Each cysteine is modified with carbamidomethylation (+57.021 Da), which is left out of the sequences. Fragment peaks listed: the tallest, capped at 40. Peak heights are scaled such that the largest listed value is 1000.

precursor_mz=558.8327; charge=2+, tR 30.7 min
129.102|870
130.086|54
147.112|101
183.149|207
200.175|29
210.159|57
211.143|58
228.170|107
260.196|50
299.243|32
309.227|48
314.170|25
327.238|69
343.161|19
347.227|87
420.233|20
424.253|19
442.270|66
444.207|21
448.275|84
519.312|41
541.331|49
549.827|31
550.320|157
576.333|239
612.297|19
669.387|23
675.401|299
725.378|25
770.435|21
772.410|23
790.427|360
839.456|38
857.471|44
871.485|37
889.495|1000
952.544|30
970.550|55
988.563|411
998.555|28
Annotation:
y(1)-H2O 129.102
y(1)-NH3 130.086
y(1) 147.112
a(2) 200.175
b(2)-H2O 210.159
b(2)-NH3 211.143
b(2) 228.170
y(2) 260.196
a(3) 299.243
b(3)-H2O 309.227
int(VVD) 314.170
b(3) 327.238
int(DVGA) 343.161
y(3) 347.227
b(9)-H2O^2 420.233
b(4)-H2O 424.253
y(4) 448.275
y(5) 519.312
b(5) 541.331
parent-H2O^2 549.827
parent-NH3^2 550.320
y(6) 576.333
b(7) 669.387
y(7) 675.401
b(8) 770.435
y(8)-H2O 772.410
y(8) 790.427
b(9)-H2O 839.456
b(9) 857.471
y(9)-H2O 871.485
y(9) 889.495
b(10)-H2O 952.544
b(10) 970.550
y(10) 988.563
Candidate: KVVDVGATSLK
Conf.: confident
Next best: none found
Mods: none; Calculated monoisotopic mass: 1115.6550 Da; Mass error: -3.7 ppm; Organism: Homo sapiens; Order not shown by the fragments: none

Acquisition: The sample material stems from Homo sapiens. Which fragmentation method? HCD.